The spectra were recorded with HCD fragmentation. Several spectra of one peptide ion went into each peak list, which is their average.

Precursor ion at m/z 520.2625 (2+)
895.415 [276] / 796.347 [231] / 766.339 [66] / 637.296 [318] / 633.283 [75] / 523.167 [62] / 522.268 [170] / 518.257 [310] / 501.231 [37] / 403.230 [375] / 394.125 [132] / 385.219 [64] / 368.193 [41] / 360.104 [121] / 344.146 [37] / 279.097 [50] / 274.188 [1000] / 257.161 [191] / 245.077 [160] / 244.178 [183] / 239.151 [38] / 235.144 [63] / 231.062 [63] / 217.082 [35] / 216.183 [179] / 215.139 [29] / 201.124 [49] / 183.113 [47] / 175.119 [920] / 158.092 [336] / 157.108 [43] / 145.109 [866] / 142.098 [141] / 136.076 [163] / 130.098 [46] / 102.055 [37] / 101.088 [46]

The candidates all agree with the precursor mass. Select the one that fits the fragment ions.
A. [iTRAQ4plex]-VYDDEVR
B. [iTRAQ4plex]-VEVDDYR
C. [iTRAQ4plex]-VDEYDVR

Answer: A
Ion types: b and y; matched: 10 for A, 3 for B and 5 for C.

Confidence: 99%
Peak annotations: {"175.119": "y1", "274.188": "y2", "403.230": "y3", "518.257": "y4", "633.283": "y5", "796.347": "y6", "244.178": "b1", "522.268": "b3", "637.296": "b4", "766.339": "b5", "157.108": "y1-H2O", "158.092": "y1-NH3", "257.161": "y2-NH3", "385.219": "y3-H2O", "501.231": "y4-NH3", "216.183": "a1", "217.082": "internal DE-CO", "231.062": "internal DD", "245.077": "internal DE", "279.097": "internal YD", "344.146": "internal DEV", "360.104": "internal DDE", "394.125": "internal YDD", "523.167": "internal YDDE", "102.055": "immonium E", "136.076": "immonium Y", "145.109": "tag ion"}